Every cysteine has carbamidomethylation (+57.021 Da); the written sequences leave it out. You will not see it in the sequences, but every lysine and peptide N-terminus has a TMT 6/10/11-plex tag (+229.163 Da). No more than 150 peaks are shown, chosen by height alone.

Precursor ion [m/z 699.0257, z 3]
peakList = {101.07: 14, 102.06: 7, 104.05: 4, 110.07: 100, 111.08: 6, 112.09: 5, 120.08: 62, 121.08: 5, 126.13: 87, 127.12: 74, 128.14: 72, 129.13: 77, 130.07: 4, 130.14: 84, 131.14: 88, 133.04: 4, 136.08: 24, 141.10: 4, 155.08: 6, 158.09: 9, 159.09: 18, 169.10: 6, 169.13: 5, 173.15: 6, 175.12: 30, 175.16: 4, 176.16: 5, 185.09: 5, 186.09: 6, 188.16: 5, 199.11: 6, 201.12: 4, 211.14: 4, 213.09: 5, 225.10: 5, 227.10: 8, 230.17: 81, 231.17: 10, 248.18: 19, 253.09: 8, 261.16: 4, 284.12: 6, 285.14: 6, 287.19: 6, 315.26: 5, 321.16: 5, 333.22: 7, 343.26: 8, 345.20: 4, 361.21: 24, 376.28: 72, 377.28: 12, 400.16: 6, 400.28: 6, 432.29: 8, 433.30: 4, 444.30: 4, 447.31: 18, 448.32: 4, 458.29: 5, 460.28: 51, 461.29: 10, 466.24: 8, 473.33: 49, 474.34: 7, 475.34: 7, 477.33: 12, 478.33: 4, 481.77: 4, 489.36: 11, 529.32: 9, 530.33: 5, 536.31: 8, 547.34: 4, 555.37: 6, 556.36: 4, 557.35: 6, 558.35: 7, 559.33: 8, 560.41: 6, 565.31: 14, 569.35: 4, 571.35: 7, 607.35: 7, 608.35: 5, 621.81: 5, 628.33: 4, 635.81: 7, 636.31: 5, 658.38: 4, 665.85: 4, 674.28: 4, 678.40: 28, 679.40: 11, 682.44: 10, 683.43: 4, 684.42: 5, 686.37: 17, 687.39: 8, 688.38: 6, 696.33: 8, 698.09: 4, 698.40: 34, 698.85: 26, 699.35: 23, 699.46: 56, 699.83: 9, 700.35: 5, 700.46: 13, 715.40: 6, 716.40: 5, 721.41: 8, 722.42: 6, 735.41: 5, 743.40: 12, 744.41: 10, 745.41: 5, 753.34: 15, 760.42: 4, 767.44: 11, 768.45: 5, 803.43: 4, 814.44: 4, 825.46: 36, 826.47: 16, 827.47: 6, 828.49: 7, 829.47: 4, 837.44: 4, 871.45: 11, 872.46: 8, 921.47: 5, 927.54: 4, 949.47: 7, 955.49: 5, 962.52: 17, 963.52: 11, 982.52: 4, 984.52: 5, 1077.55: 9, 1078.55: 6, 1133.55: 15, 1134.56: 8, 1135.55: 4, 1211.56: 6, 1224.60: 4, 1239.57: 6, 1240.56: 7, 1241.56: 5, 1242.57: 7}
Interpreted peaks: 175.12 y1+ +R | 466.24 y3+ +QY | 565.31 y4+ +V | 678.40 y5+ +L | 825.46 y6+ +F | 962.52 y7+ +H | 481.77 y7++ | 1077.55 y8+ +D | 361.21 b1+ +M | 460.28 b2+ +V | 686.37 b4+ +PE | 743.40 b5+ +G | 871.45 b6+ +Q | 1133.55 b8+ +FD | 635.81 b9++ +H | 158.09 y1-NH3+ | 321.16 y2-NH3+ | 333.22 a1+ | 432.29 a2+ | 658.38 a4+ | 715.40 a5+ | 186.09 internal GQ | 199.11 internal PE-CO | 225.10 internal DH-CO | 227.10 internal PE | 253.09 internal DH | 261.16 internal FL | 284.12 internal PEG | 285.14 internal HF | 400.16 internal FDH | 674.28 internal PEGQFD | 101.07 Imm-Q | 102.06 Imm-E | 104.05 Imm-M | 110.07 Imm-H | 112.09 Imm-R-NH3 | 120.08 Imm-F | 136.08 Imm-Y | 230.17 cleaved tag | 126.13 reporter | 127.12 reporter | 128.14 reporter | 129.13 reporter | 130.14 reporter | 131.14 reporter | 111.08 Imm-H M+1 | 121.08 Imm-F M+1 | 231.17 cleaved tag M+1 | 461.29 b2+ M+1 | 636.31 b9++ M+1 | 679.40 y5+ M+1 | 716.40 a5+ M+1 | 744.41 b5+ M+1 | 745.41 b5+ M+2 | 826.47 y6+ M+1 | 827.47 y6+ M+2 | 872.46 b6+ M+1 | 963.52 y7+ M+1 | 1134.56 b8+ M+1 | 1135.55 b8+ M+2
First choice: MVPEGQFDHFLVQYR, 0.99
Modified residues: only the fixed ones; Formula: C94[13C]4H144N23[15N]O25S; Theoretical neutral mass: 2094.0560 Da; Precursor error: -0.3 ppm; Bond coverage: 12 of 14; Measured neutral mass: 2094.055 Da; Order not fixed by the main ion series: P3-E4, Q13-Y14

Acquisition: Sample from Homo sapiens. The digest was prepared with trypsin. Mass spectrometer: Q Exactive. Fragmentation method: HCD.